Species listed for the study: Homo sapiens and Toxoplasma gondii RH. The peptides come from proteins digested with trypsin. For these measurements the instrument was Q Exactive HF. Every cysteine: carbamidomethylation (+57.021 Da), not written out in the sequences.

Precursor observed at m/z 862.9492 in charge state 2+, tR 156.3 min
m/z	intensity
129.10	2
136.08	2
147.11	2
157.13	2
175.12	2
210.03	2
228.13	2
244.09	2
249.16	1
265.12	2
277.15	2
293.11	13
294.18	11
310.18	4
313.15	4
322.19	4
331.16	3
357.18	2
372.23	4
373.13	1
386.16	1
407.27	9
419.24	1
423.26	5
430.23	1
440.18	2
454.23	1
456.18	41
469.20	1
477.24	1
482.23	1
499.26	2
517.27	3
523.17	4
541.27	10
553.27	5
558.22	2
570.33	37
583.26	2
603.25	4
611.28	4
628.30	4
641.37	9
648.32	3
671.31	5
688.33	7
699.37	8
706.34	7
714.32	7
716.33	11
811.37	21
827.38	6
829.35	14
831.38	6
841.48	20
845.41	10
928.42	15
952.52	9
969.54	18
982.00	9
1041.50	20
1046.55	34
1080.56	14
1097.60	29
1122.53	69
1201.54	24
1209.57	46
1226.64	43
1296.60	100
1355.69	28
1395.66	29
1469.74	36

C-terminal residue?
Lysine, i.e. K.

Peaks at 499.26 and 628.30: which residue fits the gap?
The separation is 129.04, consistent with glutamate (E) at residue mass 129.04.

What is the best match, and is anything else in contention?
AAINEEQQSLAFLYK (99%)

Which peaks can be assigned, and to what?
  129.10 y1-H2O+
  136.08 immonium Y
  147.11 y1+
  310.18 y2+
  357.18 internal INE
  373.13 internal NEE
  423.26 y3+
  482.23 b5-NH3+
  499.26 b5+
  570.33 y4+
  611.28 b6-NH3+
  628.30 b6+
  641.37 y5+
  841.48 y7+
  952.52 y8-NH3+
  969.54 y8+
  1080.56 y9-NH3+
  1097.60 y9+
  1226.64 y10+
  1355.69 y11+
  1469.74 y12+
Apparently also in the isolation window: TTQVSSPVDYFYYR (2+, m/z 863.41): y1+ 175.12, b3+ 331.16, b4+ 430.23, y8+ 1122.53, y9+ 1209.57, y10+ 1296.60, y11+ 1395.66